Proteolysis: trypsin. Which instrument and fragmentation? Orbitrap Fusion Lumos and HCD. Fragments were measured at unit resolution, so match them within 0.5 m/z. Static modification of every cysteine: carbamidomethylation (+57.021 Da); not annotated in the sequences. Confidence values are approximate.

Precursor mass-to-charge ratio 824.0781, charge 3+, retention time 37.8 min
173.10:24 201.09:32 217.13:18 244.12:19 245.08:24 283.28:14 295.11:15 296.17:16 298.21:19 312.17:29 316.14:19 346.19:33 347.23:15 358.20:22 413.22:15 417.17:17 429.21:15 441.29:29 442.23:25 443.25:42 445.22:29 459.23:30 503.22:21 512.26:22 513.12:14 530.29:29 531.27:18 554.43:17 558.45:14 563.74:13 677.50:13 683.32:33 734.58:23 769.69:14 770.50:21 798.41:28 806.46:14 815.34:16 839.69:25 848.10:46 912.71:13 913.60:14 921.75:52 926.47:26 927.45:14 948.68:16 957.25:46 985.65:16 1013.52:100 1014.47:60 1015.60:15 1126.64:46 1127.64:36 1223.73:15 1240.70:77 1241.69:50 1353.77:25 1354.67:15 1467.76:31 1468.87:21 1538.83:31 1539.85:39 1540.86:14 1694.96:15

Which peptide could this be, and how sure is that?
1) VTDELAFGVANLNLSQDEIEHR (0.99)

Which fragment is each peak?
ion	m/z
y2	312.17
y3	441.29
y4	554.43
y5	683.32
y6	798.41
y7	926.47
y8	1013.52
y9	1126.64
y9++	563.74
y10	1240.70
y11	1353.77
y11++	677.50
y12	1467.76
y12++	734.58
y13	1538.83
y15	1694.96
y15++	848.10
y16++	921.75
y17++	957.25
b2	201.09
b3	316.14
b4	445.22
b5	558.45
y2-NH3	295.11
y16-H2O++	912.71
b3-H2O	298.21
b8-H2O	815.34
a2	173.10
a5	530.29
y7 isotope	927.45
y8 isotope	1014.47
y9 isotope	1127.64
y10 isotope	1241.69
y11 isotope	1354.67
y12 isotope	1468.87

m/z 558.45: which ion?
That peak, m/z 558.45, is b5: the first 5 residues (VTDEL), charge 1+.

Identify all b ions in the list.
b2, b3, b4 and b5.

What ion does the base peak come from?
The annotation at m/z 1013.52 is y8, which stands for the last 8 residues (SQDEIEHR), charge 1+.

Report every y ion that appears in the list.
y2, y3, y4, y5, y6, y7, y8, y9, y10, y11, y12, y13, y15, y16 and y17.